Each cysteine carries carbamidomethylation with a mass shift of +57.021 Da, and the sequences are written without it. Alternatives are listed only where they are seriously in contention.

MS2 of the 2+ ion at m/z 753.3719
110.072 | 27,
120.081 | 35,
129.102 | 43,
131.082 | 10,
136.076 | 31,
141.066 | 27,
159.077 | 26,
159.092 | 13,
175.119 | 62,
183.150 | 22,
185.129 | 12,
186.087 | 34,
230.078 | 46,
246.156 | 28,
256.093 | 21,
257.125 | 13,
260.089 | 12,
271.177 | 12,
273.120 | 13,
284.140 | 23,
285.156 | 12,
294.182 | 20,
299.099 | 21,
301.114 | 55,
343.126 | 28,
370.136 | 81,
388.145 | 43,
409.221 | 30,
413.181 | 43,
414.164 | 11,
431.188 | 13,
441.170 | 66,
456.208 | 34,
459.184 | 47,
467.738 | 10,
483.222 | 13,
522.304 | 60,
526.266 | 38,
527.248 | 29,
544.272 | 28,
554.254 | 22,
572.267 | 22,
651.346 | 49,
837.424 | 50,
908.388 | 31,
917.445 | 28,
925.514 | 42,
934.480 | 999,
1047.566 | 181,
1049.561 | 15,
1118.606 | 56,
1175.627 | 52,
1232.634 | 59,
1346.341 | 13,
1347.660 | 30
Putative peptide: ASDGGALPWELYAR
Confidence: 0.99
Stretches of unproven order: A1-S2
Peak assignments: y7 at 934.480, y8 at 1047.566, b5-H2O at 370.136, b6-H2O at 441.170, y1 at 175.119, y4 at 522.304, y11 at 1232.634, y9 at 1118.606, internal DGGA at 301.114, y10 at 1175.627, y6 at 837.424, y5 at 651.346, b6 at 459.184, internal DGG at 230.078, b5 at 388.145, internal PWE at 413.181, internal LPWE at 526.266, internal GGA at 186.087, Imm-Y at 136.076, y3 at 409.221, y12 at 1347.660, a7 at 544.272, y7-NH3 at 917.445, y2 at 246.156, b2-H2O at 141.066, b2 at 159.077, internal PW at 284.140, b7-H2O at 554.254, b7 at 572.267, b3-H2O at 256.093, Imm-W at 159.092, a6 at 431.188, internal SDG at 260.089, internal AL at 185.129, a2 at 131.082, y7^2+ at 467.738

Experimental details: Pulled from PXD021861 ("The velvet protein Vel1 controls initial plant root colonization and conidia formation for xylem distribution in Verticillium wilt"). Derived from Verticillium dahliae JR2. Sample details: strain: JR2; material: mycelium; medium: potato dextrose medium; time: 72 h growth; extract: GFP-Trap affinity pull-down. The proteins had been digested by trypsin. Note that the instrument was Q Exactive HF. Fragment m/z values are singly charged equivalents where a charge could be assigned, and as recorded otherwise.